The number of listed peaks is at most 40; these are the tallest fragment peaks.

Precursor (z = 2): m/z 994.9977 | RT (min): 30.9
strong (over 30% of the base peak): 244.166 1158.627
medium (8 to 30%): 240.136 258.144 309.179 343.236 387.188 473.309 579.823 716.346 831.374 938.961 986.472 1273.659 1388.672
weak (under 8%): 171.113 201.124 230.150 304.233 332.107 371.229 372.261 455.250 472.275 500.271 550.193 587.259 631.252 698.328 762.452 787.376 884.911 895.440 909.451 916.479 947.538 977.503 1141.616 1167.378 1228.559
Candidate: LSGLETDDPNGGAW(kyn)VTKPK (prob. 85%)
Elemental formula: C86H137N23O31; Matched intensity: 73%; Backbone bonds with an ion: 12 of 18; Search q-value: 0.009; Measured neutral mass: 1987.981 Da; Order not shown by the fragments: L1-S2, P9-N10, G11-A13, W14-V15, P18-K19
Peak assignments: 171.113 is GL internal, 201.124 is b2, 230.150 is a3, 240.136 is b3-18, 244.166 is y2, 258.144 is b3, 332.107 is TDD internal, 343.236 is a4, 371.229 is b4, 372.261 is y3, 387.188 is SGLE internal, 472.275 is a5, 473.309 is y4, 500.271 is b5, 579.823 is y11^2+, 587.259 is PNGGAW(kyn) internal, 716.346 is b7, 762.452 is y6, 831.374 is b8, 947.538 is y9, 1158.627 is y11, 1273.659 is y12, 1388.672 is y13

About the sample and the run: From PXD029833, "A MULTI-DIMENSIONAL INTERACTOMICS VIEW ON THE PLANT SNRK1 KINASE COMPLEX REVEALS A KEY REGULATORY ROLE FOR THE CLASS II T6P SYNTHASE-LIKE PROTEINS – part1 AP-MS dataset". Biological source: Arabidopsis thaliana. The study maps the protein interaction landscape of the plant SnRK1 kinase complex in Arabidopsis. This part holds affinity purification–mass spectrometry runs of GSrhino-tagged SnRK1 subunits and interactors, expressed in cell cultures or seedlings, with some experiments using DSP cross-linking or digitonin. Digestion enzyme: trypsin.